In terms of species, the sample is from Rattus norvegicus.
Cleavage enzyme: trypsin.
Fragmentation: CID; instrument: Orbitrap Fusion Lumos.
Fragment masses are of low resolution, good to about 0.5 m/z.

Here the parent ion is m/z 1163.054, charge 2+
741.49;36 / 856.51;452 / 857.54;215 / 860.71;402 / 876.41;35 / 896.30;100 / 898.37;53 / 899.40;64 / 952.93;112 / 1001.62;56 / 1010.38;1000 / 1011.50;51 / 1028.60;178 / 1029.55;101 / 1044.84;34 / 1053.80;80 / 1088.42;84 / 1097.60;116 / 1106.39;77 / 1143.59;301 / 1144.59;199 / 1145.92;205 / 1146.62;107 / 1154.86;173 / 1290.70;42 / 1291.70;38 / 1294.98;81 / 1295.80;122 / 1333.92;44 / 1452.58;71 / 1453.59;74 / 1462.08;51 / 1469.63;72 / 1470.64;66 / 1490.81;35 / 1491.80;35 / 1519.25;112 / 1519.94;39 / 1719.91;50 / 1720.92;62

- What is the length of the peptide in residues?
  It contains 19 residues.

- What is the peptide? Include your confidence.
  [+229.1629]-RLLEDGDDFSLNDALDSSN
ID confidence: 99%
Other possibilities: none in contention

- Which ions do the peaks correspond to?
  1010.38 [b16++ or b7-H2O]; 856.51 [b5]; 860.71 [b13++]; 1143.59 [b8]; 857.54 [b5 13C]; 1144.59 [b8 13C]; 1028.60 [b7]; 1029.55 [b7 13C]; 896.30 [b14++ or b6-NH3]; 1453.59 [y14-NH3 13C]; 1469.63 [y14]; 1452.58 [y14-NH3]; 1470.64 [y14 13C]; 1720.92 [b13 13C]; 1719.91 [b13]; 1290.70 [b9]; 1291.70 [b9 13C]; 741.49 [b4]; 1491.80 [b11 13C]; 1490.81 [b11]

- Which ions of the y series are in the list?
  y14.